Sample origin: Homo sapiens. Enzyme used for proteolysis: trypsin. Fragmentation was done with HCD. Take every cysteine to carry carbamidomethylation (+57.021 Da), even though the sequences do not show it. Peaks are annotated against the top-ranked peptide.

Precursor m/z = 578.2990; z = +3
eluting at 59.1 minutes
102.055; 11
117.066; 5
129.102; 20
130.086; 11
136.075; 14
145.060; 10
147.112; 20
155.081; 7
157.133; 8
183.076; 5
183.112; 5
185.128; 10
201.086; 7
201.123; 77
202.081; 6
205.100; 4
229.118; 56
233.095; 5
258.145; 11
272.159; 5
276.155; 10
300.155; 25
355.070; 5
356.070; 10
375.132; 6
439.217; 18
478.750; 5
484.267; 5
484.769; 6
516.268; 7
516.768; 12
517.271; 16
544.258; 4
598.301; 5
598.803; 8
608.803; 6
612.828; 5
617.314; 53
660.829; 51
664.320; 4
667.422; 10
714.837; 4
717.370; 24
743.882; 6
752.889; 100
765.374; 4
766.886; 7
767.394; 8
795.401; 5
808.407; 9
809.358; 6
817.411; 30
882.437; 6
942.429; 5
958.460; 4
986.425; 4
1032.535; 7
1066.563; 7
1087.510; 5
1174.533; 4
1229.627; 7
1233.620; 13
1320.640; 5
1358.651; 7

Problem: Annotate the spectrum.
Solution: 102.055 = immonium E; 129.102 = y1-H2O; 130.086 = y1-NH3; 136.075 = immonium Y; 147.112 = y1; 155.081 = internal PG; 157.133 = internal AL-CO; 183.076 = internal EA-H2O; 185.128 = internal AL; 201.086 = internal EA; 201.123 = a2; 229.118 = b2; 258.145 = y2-H2O; 272.159 = a3; 276.155 = y2; 300.155 = b3; 439.217 = y3; 608.803 = y10-NH3 2+; 617.314 = y10 2+; 660.829 = y11 2+; 717.370 = y12 2+; 743.882 = y13-H2O 2+; 752.889 = y13 2+; 817.411 = y14 2+; 1233.620 = y10; 1320.640 = y11

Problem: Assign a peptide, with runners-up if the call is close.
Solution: VEALSPGDRQQIYEK
Chance of being right: 0.99

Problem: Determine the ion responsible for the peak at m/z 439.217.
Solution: mz=439.217; ion=y3; description=the last 3 residues (YEK), charge 1+

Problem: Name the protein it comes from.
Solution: Presequence protease, mitochondrial (PITRM1, Q5JRX3), residues 526 to 540.

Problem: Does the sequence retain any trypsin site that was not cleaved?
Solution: Missed after R9; count 1.

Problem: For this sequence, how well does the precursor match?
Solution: From the calculated m/z, 578.3003, an error of -2.3 ppm follows.